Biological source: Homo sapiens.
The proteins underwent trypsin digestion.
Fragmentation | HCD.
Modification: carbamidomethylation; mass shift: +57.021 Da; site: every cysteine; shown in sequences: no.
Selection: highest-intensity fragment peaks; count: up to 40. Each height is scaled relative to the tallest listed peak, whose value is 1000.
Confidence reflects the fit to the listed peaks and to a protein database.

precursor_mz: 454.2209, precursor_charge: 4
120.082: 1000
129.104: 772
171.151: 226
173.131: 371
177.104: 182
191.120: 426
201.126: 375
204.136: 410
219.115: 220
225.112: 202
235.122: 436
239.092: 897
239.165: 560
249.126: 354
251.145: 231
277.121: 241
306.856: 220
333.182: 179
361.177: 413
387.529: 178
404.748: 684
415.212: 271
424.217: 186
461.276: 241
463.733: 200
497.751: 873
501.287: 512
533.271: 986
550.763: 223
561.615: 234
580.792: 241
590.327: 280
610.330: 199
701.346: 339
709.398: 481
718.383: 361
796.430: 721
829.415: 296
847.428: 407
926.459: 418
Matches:
#1 M(+15.99)MKENVAFEQEKEGK, probability 65%
#2 MM(+15.99)KENVAFEQEKEGK, probability 35%
Protein match: Serine beta-lactamase-like protein LACTB, mitochondrial (LACTB, P83111)
Position in protein: 241-255
Protein's organism: Homo sapiens
Observed mass: 1812.854 Da
Peak assignments for the leading candidate:
120.082,immonium F
129.104,y1-H2O
204.136,y2
333.182,y3
415.212,y7-H2O++
424.217,y7++
461.276,y4
497.751,y8++
533.271,y9++
590.327,y5
718.383,y6
829.415,y7-H2O
847.428,y7